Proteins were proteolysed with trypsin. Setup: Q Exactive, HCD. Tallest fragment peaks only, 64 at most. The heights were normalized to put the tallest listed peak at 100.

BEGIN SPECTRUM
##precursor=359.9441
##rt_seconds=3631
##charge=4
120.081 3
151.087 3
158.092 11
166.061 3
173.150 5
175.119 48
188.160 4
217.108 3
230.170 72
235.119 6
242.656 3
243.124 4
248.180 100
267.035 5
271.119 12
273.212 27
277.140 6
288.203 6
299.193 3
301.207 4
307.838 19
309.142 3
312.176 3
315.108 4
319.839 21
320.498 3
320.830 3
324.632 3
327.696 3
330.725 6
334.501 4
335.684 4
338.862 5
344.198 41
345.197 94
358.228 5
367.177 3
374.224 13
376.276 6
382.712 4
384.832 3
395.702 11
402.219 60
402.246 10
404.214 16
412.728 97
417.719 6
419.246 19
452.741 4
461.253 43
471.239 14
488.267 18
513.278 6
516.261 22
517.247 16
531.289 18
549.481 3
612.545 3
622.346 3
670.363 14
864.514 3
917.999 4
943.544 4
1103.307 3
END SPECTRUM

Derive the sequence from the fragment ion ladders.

With a charge of 4+, the precursor at m/z 359.9441 amounts to 1435.747 Da as a neutral molecule.

y ladder (C-terminus first), start = water + proton (19.018):
y1 175.119: +156.101 = R
y2 288.203: +113.084 = L/I
y3 402.246: +114.043 = N
y4 531.289: +129.043 = E
Remainder from the last y ion to MH+: 905.47 = a stretch of undetermined residues

b series (read from the N-terminus; start 1.007, a proton):
b1 345.197: +344.190 = a gap consistent with D, after taking off the terminal +229.16
b2 402.219: +57.022 = G
b3 516.261: +114.042 = N

From b 516.261, y 531.289 and the neutral mass: 390.21 = a stretch of undetermined residues

Together the steps give (344.190 Da)GN(390.21 Da)ENLR, with each open stretch written as its mass. Any L could be I.

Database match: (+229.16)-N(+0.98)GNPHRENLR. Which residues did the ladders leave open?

(+229.16)-N(+0.98) weighs 344.190, for the gap of 344.190.
PHR weighs 390.213, for the gap of 390.21.
The peptide's calculated mass is 1435.748 Da.

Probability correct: 99%
Fragment matches: 175.119: y1 +R; 288.203: y2 +L; 402.246: y3 +N; 531.289: y4 +E; 344.198: y5(2+) +R; 412.728: y6(2+) +H; 461.253: y7(2+) +P; 307.838: y7(3+); 345.197: b1 +(+229.16)-N(+0.98); 402.219: b2 +G; 516.261: b3 +N; 158.092: y1-NH3; 513.278: y4-H2O; 670.363: y5-NH3; 335.684: y5-NH3(2+); 404.214: y6-NH3(2+); 452.741: y7-NH3(2+); 367.177: b5-NH3(2+); 374.224: a2; 488.267: a3; 235.119: int. PH; 230.170: whole tag